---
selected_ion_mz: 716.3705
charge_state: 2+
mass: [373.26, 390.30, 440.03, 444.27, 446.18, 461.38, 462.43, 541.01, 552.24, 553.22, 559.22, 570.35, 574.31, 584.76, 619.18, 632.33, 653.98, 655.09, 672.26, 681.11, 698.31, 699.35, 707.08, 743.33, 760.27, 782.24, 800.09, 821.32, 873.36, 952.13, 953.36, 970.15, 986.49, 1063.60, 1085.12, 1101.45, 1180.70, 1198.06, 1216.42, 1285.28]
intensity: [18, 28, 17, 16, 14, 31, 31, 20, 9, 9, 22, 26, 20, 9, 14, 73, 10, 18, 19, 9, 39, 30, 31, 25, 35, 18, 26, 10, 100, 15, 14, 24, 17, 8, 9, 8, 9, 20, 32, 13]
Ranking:
* TNDDILQGLDLSK	almost certain, 99%
Mods: none
Precursor error: +0.8 ppm
Backbone bonds with an ion: 7 of 12
Measured neutral mass: 1430.726 Da
Order taken from the database: T1-N2, G8-L9, D10-K13
Peak assignments: 446.18 = b4 | 462.43 = y4 | 541.01 = b5-H2O | 559.22 = b5 | 632.33 = y6 | 655.09 = b6-NH3 | 672.26 = b6 | 707.08 = parent-H2O++ | 743.33 = y7-NH3 | 760.27 = y7 | 782.24 = b7-H2O | 800.09 = b7 | 873.36 = y8 | 986.49 = y9 | 1101.45 = y10 | 1216.42 = y11

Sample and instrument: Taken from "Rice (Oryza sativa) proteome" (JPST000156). Species: Oryza sativa. Sample conditions: material: undifferentiated cultured cells; extract: tryptic digest; fraction: SCX fraction 2. enzyme=trypsin. Recorded on LTQ Orbitrap. Fragment tolerance: 0.5 m/z.